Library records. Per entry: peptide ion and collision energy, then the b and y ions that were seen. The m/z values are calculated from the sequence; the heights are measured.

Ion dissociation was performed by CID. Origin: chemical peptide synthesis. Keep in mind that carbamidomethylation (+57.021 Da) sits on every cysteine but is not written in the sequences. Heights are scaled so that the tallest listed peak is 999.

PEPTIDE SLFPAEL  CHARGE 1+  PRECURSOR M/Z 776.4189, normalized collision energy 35
[261.14,30](y2) [332.18,10](y3) [348.19,10](b3) [429.23,999](y4) [445.24,30](b4) [516.28,50](b5)
[576.30,290](y5) [645.32,460](b6)

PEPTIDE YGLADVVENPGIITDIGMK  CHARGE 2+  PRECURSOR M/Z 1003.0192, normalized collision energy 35
[334.18,10](b3) [335.17,40](y3) [405.21,20](b4) [448.26,50](y4) [474.27,40](y9^2+) [520.24,70](b5)
[563.29,60](y5) [619.31,100](b6) [664.33,190](y6) [718.38,100](b7) [777.42,300](y7) [836.43,20](y16^2+)
[847.42,180](b8) [890.50,60](y8) [892.98,30](y17^2+) [921.49,20](y18^2+) [947.52,70](y9) [961.46,270](b9)
[1044.58,999](y10) [1058.52,20](b10) [1115.54,20](b11) [1158.62,420](y11) [1228.62,110](b12) [1287.66,480](y12)
[1341.70,100](b13) [1386.73,470](y13) [1442.75,30](b14) [1485.80,100](y14) [1557.78,50](b15) [1600.83,80](y15)
[1670.86,70](b16) [1671.86,70](y16) [1727.89,10](b17) [1858.93,20](b18)

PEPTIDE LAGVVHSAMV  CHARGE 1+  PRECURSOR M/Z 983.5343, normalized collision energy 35
[544.25,270](y5) [577.35,250](b6) [643.32,80](y6) [664.38,240](b7) [735.41,579](b8) [799.41,110](y8)
[866.46,999](b9) [870.45,20](y9)